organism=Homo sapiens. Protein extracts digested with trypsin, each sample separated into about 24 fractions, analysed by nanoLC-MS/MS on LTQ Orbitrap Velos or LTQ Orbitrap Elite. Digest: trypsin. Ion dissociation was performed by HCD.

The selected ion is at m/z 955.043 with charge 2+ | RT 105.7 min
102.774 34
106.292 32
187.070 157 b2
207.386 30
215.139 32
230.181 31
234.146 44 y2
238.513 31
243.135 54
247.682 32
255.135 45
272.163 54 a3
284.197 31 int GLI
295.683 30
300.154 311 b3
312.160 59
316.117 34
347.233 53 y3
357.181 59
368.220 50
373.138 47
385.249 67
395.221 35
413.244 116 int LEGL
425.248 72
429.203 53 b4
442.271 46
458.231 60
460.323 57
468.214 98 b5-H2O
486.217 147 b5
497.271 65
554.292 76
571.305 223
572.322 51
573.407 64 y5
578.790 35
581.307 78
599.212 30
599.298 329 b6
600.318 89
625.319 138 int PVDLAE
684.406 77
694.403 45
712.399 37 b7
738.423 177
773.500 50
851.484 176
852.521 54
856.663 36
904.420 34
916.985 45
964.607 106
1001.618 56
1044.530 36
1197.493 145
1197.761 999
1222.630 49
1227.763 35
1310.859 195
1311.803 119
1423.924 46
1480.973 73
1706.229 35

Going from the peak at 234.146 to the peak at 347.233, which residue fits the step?
The residue mass of leucine or isoleucine (L/I) is 113.084, which matches the gap of 113.087.

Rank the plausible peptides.
GELEGLIPVDLAELLISK
Match confidence: near certain
Also possible: nothing close

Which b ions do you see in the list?
b2, b3, b4, b5, b6 and b7.